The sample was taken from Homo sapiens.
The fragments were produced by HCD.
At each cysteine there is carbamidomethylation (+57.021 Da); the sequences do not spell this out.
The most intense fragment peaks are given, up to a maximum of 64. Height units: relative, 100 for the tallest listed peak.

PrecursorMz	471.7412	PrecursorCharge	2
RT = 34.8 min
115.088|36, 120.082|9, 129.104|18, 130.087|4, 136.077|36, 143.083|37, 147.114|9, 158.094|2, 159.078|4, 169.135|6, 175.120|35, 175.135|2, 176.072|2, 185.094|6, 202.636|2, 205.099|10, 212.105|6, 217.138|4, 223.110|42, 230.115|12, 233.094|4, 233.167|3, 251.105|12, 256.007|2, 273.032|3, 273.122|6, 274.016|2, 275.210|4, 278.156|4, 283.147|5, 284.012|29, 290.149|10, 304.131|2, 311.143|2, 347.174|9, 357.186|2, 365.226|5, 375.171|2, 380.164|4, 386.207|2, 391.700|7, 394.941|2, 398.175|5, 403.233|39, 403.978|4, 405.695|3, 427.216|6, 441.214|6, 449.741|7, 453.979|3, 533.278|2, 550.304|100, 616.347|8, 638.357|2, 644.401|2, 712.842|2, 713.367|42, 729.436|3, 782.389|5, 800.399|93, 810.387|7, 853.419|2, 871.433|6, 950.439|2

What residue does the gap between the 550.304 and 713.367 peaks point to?
A difference of 163.063 is observed; it matches tyrosine (Y), residue mass 163.063.

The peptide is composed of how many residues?
Length: 8 residues.

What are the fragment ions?
a2 = 115.088, imm F = 120.082, imm Y = 136.077, b2 = 143.083, y1-NH3 = 158.094, int(AS) = 159.078, y1 = 175.120, b3-H2O = 212.105, int(SY-CO) = 223.110, b3 = 230.115, int(SY-H2O) = 233.094, int(SY) = 251.105, y2-NH3 = 273.122, int(YF-CO) = 283.147, y2 = 290.149, int(YF) = 311.143, y5++ = 357.186, b4-H2O = 375.171, int(SYF-H2O) = 380.164, y3-NH3 = 386.207, y6-H2O++ = 391.700, int(SYF) = 398.175, y3 = 403.233, y7-H2O++ = 427.216, y4-NH3 = 533.278, y4 = 550.304, y5 = 713.367, y6-H2O = 782.389, y6 = 800.399, y7-H2O = 853.419, y7 = 871.433

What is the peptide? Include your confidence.
1. AASYFIDR, probability 0.99